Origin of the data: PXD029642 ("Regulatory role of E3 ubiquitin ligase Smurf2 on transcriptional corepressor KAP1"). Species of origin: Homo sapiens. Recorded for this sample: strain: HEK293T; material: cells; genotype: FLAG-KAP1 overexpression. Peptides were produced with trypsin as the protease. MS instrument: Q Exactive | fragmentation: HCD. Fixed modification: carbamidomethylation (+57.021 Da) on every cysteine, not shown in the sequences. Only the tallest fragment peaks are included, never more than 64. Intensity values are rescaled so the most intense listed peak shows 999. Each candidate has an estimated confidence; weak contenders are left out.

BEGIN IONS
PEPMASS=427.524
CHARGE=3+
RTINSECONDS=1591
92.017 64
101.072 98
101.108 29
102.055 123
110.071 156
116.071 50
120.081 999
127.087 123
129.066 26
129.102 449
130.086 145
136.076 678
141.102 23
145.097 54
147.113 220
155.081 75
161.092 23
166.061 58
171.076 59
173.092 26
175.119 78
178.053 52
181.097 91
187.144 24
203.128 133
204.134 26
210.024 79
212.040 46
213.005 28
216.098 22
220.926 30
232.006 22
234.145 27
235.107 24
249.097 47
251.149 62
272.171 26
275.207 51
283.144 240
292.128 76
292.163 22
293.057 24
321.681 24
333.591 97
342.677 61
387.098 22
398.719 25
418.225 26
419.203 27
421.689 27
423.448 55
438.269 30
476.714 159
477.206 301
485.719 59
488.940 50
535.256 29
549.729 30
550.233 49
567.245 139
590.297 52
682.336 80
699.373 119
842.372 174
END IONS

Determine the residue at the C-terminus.
Residue: lysine (K).

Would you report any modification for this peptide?
The answer is no.

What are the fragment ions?
Imm-Q at 101.072, Imm-K at 101.108, Imm-E at 102.055, Imm-F at 120.081, y1-H2O at 129.102, y1-NH3 at 130.086, Imm-Y at 136.076, y1 at 147.113, y2 at 275.207, a2 at 283.144, internal YQ at 292.128, internal YK at 292.163, y6^2+ at 421.689, y3 at 438.269, y7-H2O^2+ at 476.714, y7-NH3^2+ at 477.206, y7^2+ at 485.719, y8^2+ at 567.245, y5 at 682.336, y6 at 842.372

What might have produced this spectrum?
FYQCDEYKK
Probability: 99%

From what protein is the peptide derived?
Zinc finger protein 234 (ZNF234, Q14588), residues 147 to 155.

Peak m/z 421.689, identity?
The identity of the m/z 421.689 peak is y6^2+: the last 6 residues (CDEYKK), charge 2+.

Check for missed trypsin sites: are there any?
missed=1; after K8.

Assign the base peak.
m/z 120.081 represents Imm-F, namely the immonium ion of phenylalanine.